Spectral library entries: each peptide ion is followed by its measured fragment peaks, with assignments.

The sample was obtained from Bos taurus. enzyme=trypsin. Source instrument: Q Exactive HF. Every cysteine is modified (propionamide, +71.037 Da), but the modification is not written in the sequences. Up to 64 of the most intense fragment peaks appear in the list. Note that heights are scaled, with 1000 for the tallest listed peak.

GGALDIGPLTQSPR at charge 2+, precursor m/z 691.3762
110.071, 104
121.396, 76
125.806, 63
129.102, 151
133.732, 65
136.076, 115
141.066, 95
144.225, 67
151.590, 80
157.133, 93
163.390, 68
175.119, 94 "y1"
186.087, 294 "b3"
228.135, 81
239.363, 83
254.149, 84
260.197, 76
271.176, 175 "a4"
299.170, 124 "b4"
301.114, 153
303.542, 82
303.578, 125
396.188, 109 "b5-H2O"
399.724, 123 "y7²⁺"
414.195, 269 "b5"
471.220, 103
499.289, 86 "a6"
527.277, 73 "b6"
538.329, 66
588.312, 126 "y5"
643.897, 68
798.446, 622 "y7"
855.467, 1000 "y8"
941.176, 93
968.549, 243 "y9"
1083.573, 272 "y10"
1322.240, 78
Confidence in the match: very strong, 99%

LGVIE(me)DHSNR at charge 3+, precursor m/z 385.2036
84.045, 31
84.081, 105
86.097, 1000 "imm L/I"
102.055, 36
102.092, 33
104.053, 51
110.071, 49 "imm H"
112.087, 18 "imm R-NH3"
116.071, 25
120.081, 44
129.102, 191 "int GV-CO"
130.086, 70
136.076, 21
143.118, 23 "a2"
145.097, 21
147.113, 115
157.097, 34 "int GV"
169.134, 20
171.113, 33 "b2"
173.093, 32
173.129, 20
175.119, 116 "y1"
183.114, 20
183.151, 18
185.165, 35
187.144, 45
215.140, 23
218.637, 71
225.160, 20
229.156, 23
240.137, 22
246.157, 25
258.147, 28
270.184, 27 "b3"
275.179, 76
276.157, 23
329.184, 35
353.203, 19
363.187, 84
373.240, 18
375.198, 18
376.196, 22 "y3"
377.172, 30 "y6-H2O²⁺"
442.714, 125 "y7²⁺"
463.279, 19
470.734, 31
476.275, 39
492.256, 29 "y8²⁺"
511.791, 23
512.273, 44
513.251, 65 "y4"
520.297, 111
521.280, 27
522.273, 23
577.342, 52
585.376, 19
628.279, 66 "y5"
637.291, 44
660.396, 20
678.403, 24
740.379, 24
771.333, 78 "y6"
869.426, 17
884.439, 33 "y7"
Confidence in the match: strong, 90%